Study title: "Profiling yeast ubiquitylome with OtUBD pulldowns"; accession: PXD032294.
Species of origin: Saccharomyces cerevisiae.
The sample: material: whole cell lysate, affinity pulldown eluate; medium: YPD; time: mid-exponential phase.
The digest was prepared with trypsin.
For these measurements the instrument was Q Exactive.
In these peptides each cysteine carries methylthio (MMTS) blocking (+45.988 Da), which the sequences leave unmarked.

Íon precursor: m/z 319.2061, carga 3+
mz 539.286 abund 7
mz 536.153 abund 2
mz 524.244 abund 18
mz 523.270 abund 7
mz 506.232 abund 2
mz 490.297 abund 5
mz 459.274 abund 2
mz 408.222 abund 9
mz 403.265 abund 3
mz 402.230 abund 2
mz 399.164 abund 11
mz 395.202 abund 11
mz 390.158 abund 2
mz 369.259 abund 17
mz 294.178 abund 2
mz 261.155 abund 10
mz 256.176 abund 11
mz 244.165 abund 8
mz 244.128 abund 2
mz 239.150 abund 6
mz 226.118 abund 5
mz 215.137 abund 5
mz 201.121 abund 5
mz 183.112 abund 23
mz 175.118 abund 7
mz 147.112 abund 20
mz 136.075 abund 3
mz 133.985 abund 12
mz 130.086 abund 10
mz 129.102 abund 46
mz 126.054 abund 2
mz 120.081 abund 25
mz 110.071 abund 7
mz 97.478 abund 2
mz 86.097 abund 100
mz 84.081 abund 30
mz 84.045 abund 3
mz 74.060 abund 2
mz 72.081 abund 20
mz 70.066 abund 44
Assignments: [(147.112, "y1 +K"), (74.060, "y1^2+"), (403.265, "y4 +GAK"), (490.297, "y5 +S"), (294.178, "y6^2+ +P"), (256.176, "b2 +VR"), (369.259, "b3 +L"), (129.102, "y1-H2O"), (130.086, "y1-NH3"), (239.150, "b2-NH3"), (120.081, "b2-NH3^2+"), (70.066, "imm P"), (72.081, "imm V"), (84.081, "imm K-NH3"), (86.097, "imm L/I")]
Rank 1: VRLPSGAKK (confidence 0.99)
Mods: none
Molecular formula: C42H78N14O11
Calculated monoisotopic mass: 954.5974 Da
Share of listed intensity explained: 67%
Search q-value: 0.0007
From protein: Large ribosomal subunit protein uL2B (RPL2B, P0CX46)
Taxon: Saccharomyces cerevisiae
Order not shown by the fragments: V1-R2, G6-K8